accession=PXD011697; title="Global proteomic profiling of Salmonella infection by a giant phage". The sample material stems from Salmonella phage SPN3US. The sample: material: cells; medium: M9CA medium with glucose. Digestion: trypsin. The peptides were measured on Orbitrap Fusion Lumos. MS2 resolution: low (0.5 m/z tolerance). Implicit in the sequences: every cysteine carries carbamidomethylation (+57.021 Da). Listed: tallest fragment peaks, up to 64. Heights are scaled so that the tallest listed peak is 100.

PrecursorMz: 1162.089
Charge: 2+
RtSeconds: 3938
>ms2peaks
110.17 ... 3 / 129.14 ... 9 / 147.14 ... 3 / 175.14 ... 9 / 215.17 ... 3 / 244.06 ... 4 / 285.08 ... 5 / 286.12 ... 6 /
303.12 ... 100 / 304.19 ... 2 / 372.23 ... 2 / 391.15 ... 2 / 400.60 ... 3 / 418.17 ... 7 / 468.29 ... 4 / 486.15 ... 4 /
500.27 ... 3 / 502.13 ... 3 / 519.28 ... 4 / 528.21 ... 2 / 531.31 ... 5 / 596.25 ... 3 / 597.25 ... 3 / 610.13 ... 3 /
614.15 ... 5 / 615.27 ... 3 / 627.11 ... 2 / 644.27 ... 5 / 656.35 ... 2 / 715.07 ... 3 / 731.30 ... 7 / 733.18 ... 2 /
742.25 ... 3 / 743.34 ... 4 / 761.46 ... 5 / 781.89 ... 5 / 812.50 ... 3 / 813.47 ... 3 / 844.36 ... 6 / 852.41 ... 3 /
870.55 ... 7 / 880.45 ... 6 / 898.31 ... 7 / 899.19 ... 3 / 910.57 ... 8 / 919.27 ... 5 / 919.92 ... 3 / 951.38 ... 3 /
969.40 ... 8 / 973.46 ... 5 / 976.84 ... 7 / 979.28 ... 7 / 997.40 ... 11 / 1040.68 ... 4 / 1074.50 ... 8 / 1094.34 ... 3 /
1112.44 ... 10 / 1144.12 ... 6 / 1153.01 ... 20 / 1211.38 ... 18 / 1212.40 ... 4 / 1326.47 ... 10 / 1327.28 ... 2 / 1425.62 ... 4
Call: EIKDQFHVDHTELSLIDQR
Match probability: 99%
Other candidates: none close
Elemental formula: C101H159N29O34 | Matched intensity: 74% | Bonds covered: 16 of 18 | From protein: Uncharacterized protein (SPN3US_0038, G5DED1) | Location: 113-131 | Order taken from the database: E1-K3
Marked peaks:
| m/z | ion |
|---|---|
| 175.14 | y1 |
| 303.12 | y2 |
| 418.17 | y3 |
| 531.31 | y4 |
| 644.27 | y5 |
| 731.30 | y6 |
| 844.36 | y7 |
| 973.46 | y8 |
| 1074.50 | y9 |
| 1211.38 | y10 |
| 1326.47 | y11 |
| 1425.62 | y12 |
| 781.89 | y13++ |
| 976.84 | y16++ |
| 486.15 | b4 |
| 614.15 | b5 |
| 898.31 | b7 |
| 997.40 | b8 |
| 1112.44 | b9 |
| 285.08 | y2-H2O |
| 286.12 | y2-NH3 |
| 910.57 | y15-H2O++ |
| 468.29 | b4-H2O |
| 596.25 | b5-H2O |
| 743.34 | b6-H2O |
| 880.45 | b7-H2O |
| 1094.34 | b9-H2O |
| 215.17 | a2 |
| 969.40 | a8 |
| 1153.01 | precursor-H2O++ |
| 615.27 | b5 M+1 |
| 899.19 | b7 M+1 |
| 1212.40 | y10 M+1 |
| 1327.28 | y11 M+1 |